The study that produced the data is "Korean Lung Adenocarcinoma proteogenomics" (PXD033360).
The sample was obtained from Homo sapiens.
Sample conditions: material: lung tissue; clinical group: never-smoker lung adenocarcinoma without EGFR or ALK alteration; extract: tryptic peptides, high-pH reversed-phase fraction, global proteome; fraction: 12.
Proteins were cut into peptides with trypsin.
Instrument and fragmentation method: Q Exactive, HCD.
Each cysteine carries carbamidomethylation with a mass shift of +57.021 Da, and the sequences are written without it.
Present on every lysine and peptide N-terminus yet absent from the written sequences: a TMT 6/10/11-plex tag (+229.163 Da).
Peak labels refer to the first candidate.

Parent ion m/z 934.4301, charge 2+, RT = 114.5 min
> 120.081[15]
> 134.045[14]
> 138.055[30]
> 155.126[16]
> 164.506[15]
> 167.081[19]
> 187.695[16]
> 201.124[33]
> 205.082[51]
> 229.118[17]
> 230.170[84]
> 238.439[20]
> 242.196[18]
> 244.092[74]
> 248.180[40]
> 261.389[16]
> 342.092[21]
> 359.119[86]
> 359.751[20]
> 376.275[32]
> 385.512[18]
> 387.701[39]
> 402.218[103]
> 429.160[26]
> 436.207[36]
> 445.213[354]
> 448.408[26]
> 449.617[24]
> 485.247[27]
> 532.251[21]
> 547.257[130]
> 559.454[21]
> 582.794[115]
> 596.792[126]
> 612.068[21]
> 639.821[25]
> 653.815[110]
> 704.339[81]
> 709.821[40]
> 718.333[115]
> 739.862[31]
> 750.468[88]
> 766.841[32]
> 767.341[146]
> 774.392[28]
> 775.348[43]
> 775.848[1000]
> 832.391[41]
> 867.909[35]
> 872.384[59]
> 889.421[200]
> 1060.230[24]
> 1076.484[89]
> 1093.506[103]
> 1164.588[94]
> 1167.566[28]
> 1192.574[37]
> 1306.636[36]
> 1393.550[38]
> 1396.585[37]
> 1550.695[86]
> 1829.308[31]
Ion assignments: {"imm F": 120.08, "y1": 134.05, "internal DL-CO": 201.12, "y2": 205.08, "internal DL": 229.12, "intact tag": 230.17, "internal NE": 244.09, "internal NED": 359.12, "b2": 402.22, "b8++": 547.26, "b9++": 596.79, "b10++": 653.82, "b11-NH3++": 709.82, "b11++": 718.33, "b12-H2O++": 766.84, "b12-NH3++": 767.34, "b5": 774.39, "y7": 775.35, "b12++": 775.85, "b13++": 832.39, "b14++": 867.91, "b6-NH3": 872.38, "b6": 889.42, "b8-NH3": 1076.48, "b8": 1093.51, "a9": 1164.59, "b9": 1192.57, "b12": 1550.70}
Likeliest peptide: GDRSEDFGVNEDLAD (99%)
Chemical formula: C74[13C]4H119N20[15N]O32; Explained intensity: 68%; Bond coverage: 10 of 14; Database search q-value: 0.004; From protein: Annexin A1 (ANXA1, P04083); Organism: Homo sapiens; Precursor neutral mass: 1866.846 Da; Order not shown by the fragments: G1-D2, R3-E5, F7-G8